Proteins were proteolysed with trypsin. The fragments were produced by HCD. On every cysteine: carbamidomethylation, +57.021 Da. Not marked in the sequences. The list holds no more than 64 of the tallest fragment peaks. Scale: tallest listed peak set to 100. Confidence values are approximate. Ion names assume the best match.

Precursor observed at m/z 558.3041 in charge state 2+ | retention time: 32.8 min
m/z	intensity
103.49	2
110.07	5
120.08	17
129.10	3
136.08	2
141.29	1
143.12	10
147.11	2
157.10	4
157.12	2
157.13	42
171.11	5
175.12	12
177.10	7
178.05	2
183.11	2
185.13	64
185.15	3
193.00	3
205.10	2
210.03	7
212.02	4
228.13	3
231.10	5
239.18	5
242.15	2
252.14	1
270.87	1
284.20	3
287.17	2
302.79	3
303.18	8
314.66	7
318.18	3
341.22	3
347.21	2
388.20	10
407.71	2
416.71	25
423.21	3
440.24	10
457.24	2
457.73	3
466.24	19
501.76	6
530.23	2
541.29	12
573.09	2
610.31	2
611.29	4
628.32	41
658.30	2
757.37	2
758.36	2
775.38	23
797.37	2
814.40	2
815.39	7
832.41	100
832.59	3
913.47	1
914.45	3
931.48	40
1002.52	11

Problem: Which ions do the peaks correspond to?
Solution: 110.07 = immonium H; 120.08 = immonium F; 129.10 = VG-CO internal; 143.12 = AV-CO internal; 157.10 = VG internal; 157.13 = a2; 171.11 = AV internal; 175.12 = y1; 177.10 = GF-CO internal; 185.13 = b2; 205.10 = GF internal; 228.13 = AVG internal; 284.20 = b3; 303.18 = y2; 314.66 = y5 2+; 341.22 = b4; 388.20 = y6 2+; 407.71 = y7-H2O 2+; 416.71 = y7 2+; 423.21 = y3-NH3; 440.24 = y3; 457.24 = y8-H2O 2+; 457.73 = y8-NH3 2+; 466.24 = y8 2+; 501.76 = y9 2+; 541.29 = y4; 610.31 = y5-H2O; 611.29 = y5-NH3; 628.32 = y5; 758.36 = y6-NH3; 775.38 = y6; 814.40 = y7-H2O; 815.39 = y7-NH3; 832.41 = y7; 913.47 = y8-H2O; 914.45 = y8-NH3; 931.48 = y8; 1002.52 = y9

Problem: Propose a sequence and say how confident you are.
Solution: LAVGFSTHQR (near certain, 99%)

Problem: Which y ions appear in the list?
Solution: y1, y2, y3, y4, y5, y6, y7, y8 and y9.